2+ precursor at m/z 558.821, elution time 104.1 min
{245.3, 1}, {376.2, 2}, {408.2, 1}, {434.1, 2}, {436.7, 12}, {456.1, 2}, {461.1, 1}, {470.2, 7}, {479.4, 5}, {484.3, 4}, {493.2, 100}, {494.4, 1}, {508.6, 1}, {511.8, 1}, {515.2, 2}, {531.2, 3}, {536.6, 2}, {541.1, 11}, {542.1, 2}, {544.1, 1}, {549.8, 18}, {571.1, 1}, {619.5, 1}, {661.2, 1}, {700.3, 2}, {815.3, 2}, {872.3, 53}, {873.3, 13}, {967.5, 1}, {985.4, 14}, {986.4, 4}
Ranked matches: {"[TMT6plex]-IIDEDGLL": 0.99}
Modified residues: a TMT 6/10/11-plex tag on the N-terminus
Molecular formula: C47[13C]4H86N9[15N]O17
Theoretical neutral mass: 1115.6277 Da
Matched intensity: 40%
Backbone bonds with an ion: 5 of 7
Protein match: Replication factor C subunit 1 (RFC1, P35251)
Position in protein: 469-476
Species: Homo sapiens
Order taken from the database: I1-I2, D3-E4
Peaks accounted for: {"b2 +[TMT6plex]-II": 456.1, "b4 +DE": 700.3, "b5 +D": 815.3, "b6 +G": 872.3, "b7 +L": 985.4, "precursor-H2O^2+": 549.8, "b6 iso1": 873.3, "b7 iso1": 986.4}

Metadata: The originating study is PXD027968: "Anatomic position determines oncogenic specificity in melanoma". Species of origin: Homo sapiens. Experimental condition: strain: WM3918; material: melanoma cells; genotype: CRKL overexpression; extract: anti-V5 immunoprecipitation; multiplexed groups: V5-tagged CRKL bait (6 replicates) and untagged CRKL control (5 replicates). Digested with trypsin. Recorded with CID fragmentation (instrument: Orbitrap Fusion Lumos). The fragment scans are low resolution (about ±0.5 m/z).